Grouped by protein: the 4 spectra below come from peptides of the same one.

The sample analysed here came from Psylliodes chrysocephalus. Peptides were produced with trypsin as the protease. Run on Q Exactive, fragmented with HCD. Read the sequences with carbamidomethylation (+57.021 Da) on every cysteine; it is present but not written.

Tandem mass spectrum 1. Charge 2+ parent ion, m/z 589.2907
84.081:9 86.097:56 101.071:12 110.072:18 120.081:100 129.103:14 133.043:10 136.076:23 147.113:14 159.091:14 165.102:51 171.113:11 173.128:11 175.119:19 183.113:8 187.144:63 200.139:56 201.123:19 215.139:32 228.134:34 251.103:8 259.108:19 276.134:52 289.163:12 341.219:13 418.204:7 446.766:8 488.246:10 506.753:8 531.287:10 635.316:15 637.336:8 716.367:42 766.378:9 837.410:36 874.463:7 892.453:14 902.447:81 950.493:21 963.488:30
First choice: FQWGQLENR - 99%
Labelled peaks: 120.081 = immonium F; 902.447 = y7; 86.097 = immonium L/I; 276.134 = b2; 716.367 = y6; 259.108 = b2-NH3; 175.119 = y1; 159.091 = immonium W; 289.163 = y2; 101.071 = immonium Q; 531.287 = y4; 506.753 = y8-H2O++; 418.204 = y3

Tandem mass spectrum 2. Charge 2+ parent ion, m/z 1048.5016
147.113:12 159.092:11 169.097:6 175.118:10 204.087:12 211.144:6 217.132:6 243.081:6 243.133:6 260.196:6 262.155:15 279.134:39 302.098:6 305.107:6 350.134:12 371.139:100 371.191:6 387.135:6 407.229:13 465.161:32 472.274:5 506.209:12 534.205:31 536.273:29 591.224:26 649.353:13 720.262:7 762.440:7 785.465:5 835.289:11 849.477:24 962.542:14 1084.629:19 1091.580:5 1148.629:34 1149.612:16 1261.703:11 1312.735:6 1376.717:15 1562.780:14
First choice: (pyro)-QMQYGEDLGELSLIEM(ox)LK - 99%
Labelled peaks: 371.139 = b3; 1148.629 = y10; 465.161 = int(YGED); 534.205 = b4; 536.273 = y4; 591.224 = b5; 849.477 = y7; 1376.717 = y12; 1562.780 = y14; 962.542 = y8; 407.229 = y3; 649.353 = y5; 506.209 = a4; 147.113 = y1; 350.134 = int(YGE); 1261.703 = y11; 835.289 = b7; 762.440 = y6; 720.262 = b6; 302.098 = int(GED); 243.081 = b2; 260.196 = y2; 243.133 = int(EL); 1312.735 = y12-CH4SO; 472.274 = y4-CH4SO

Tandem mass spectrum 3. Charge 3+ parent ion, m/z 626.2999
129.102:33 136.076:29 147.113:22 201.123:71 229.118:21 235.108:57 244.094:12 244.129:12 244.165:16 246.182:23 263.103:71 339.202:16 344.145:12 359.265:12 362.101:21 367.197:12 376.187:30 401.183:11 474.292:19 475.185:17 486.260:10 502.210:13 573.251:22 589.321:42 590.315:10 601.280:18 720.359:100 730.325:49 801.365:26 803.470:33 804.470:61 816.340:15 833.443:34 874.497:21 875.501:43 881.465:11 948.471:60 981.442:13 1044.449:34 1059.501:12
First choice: DLKEDEAQDLMDDIVK - 99%
Labelled peaks: 720.359 = y6; 201.123 = a2; 948.471 = y8; 730.325 = b6; 589.321 = y5; 1044.449 = b9; 833.443 = y7; 129.102 = y1-H2O; 801.365 = b7; 246.182 = y2; 147.113 = y1; 362.101 = int(MDD); 229.118 = b2; 474.292 = y4; 601.280 = b5; 475.185 = int(DLMD); 339.202 = b3-H2O; 1059.501 = y9-NH3; 344.145 = int(DDI); 244.094 = int(QD); 359.265 = y3; 401.183 = b7++; 486.260 = b4

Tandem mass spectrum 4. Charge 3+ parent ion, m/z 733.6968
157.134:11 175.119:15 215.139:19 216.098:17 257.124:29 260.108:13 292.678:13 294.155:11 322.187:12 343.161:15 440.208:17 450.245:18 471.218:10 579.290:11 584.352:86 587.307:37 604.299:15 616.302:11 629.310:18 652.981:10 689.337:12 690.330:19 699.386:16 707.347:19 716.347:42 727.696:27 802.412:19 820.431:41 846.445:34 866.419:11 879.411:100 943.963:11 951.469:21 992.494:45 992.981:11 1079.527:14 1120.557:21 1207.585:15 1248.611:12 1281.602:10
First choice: ELAHQQIMQQIYEHQFR - 99%
Labelled peaks: 879.411 = y6; 992.494 = y7; 716.347 = y5; 820.431 = b7; 587.307 = y4; 257.124 = int(QQ); 727.696 = precursor-H2O+++; 1120.557 = y8; 951.469 = b8; 215.139 = a2; 707.347 = b6; 690.330 = y10++; 450.245 = y3; 629.310 = y14+++; 440.208 = y6++; 604.299 = b10++; 1207.585 = b10; 175.119 = y1; 1079.527 = b9; 260.108 = int(MQ); 322.187 = y2; 689.337 = b6-H2O; 1248.611 = y9; 294.155 = y4++; 579.290 = b5; 866.419 = b14-H2O++; 616.302 = y9-NH3++

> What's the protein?
Uncharacterized protein (PSYICH_LOCUS2143, A0A9P0CI49).

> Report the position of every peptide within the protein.
DLKEDEAQDLMDDIVK (154-169), QMQYGEDLGELSLIEMLK (239-256), ELAHQQIMQQIYEHQFR (263-279), FQWGQLENR (312-320).

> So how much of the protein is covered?
16% coverage, from 60 of 372 residues.